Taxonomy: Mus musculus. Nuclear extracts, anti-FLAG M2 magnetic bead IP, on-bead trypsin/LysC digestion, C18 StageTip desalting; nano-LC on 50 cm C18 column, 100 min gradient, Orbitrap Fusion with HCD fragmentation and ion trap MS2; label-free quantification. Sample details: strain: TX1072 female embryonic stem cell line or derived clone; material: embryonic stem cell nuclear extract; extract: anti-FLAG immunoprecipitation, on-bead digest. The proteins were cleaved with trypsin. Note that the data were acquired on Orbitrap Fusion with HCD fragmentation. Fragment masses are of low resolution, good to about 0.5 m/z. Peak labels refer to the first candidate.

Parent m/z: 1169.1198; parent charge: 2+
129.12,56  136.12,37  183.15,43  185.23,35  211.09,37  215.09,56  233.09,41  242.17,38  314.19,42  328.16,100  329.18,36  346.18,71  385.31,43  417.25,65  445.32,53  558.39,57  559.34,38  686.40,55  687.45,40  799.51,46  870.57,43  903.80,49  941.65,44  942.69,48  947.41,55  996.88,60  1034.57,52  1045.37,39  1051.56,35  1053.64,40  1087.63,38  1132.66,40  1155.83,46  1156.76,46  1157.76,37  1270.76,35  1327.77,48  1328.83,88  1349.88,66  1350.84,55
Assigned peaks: 558.39 -> y5; 686.40 -> y6 +Q; 799.51 -> y7 +I; 870.57 -> y8 +A; 941.65 -> y9 +A; 1155.83 -> y11 +TL; 1270.76 -> y12 +D; 1327.77 -> y13 +G; 233.09 -> b2 +MT; 346.18 -> b3 +L; 445.32 -> b4 +V; 129.12 -> y1-H2O; 215.09 -> b2-H2O; 328.16 -> b3-H2O; 417.25 -> a4; 136.12 -> imm. Y
Best hit: MTLVASEDYGDTLAAIQGLLKK - almost certain
Mods: none | Precursor error: -2.0 ppm | Bond coverage: 11 of 21 | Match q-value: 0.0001 | Species: Mus musculus | Precursor neutral mass: 2336.225 Da | Residues the ladder does not order: M1-T2, A5-Y9, T12-L13, G18-K22